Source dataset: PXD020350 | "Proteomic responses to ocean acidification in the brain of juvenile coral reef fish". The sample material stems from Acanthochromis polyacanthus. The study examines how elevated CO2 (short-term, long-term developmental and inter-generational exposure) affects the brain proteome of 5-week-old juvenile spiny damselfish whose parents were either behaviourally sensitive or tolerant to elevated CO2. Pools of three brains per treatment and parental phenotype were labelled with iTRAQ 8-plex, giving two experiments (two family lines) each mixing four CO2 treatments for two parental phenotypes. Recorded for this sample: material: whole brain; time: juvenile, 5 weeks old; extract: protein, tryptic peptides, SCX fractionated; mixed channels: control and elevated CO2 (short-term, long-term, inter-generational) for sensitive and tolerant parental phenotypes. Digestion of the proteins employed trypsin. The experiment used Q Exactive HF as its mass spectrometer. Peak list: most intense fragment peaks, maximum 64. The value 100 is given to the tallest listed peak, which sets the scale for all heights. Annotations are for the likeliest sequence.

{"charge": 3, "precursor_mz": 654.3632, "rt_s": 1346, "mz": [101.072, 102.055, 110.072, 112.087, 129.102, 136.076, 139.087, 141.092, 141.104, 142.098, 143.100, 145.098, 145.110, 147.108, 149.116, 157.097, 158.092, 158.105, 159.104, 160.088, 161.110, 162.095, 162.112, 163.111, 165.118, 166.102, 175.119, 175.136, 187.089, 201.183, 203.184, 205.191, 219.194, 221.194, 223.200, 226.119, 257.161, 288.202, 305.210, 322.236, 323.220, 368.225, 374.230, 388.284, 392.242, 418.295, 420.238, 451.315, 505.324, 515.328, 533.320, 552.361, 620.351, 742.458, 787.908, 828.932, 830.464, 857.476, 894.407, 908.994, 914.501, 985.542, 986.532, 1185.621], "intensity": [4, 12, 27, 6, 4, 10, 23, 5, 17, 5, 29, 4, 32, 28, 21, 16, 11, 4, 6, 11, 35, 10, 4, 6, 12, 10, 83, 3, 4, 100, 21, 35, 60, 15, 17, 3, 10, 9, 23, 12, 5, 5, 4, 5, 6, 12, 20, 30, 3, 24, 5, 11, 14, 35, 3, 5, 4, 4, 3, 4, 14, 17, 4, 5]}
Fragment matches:
* 175.119 = y(1) +R
* 515.328 = y(5)
* 742.458 = y(7) +NL
* 857.476 = y(8) +D
* 914.501 = y(9) +G
* 985.542 = y(10) +A
* 1185.621 = y(12) +AE
* 392.242 = b(1) +(itraq8)-S
* 505.324 = b(2) +L
* 620.351 = b(3) +D
* 787.908 = b(13)^2
* 158.092 = y(1)-NH3
* 257.161 = y(2)-NH3
* 420.238 = y(8)-H2O^2
* 830.464 = b(5)-NH3
* 102.055 = imm(E)
* 112.087 = imm(R-NH3)
* 305.210 = whole tag
Best hit: (itraq8)-SLDRAEAGDNLGALVR
Confidence in the match: 0.99
Mass error: +1.7 ppm
Intensity explained: 30%
Bond coverage: 11 of 15
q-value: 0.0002
Species: Acanthochromis polyacanthus
Measured neutral mass: 1960.068 Da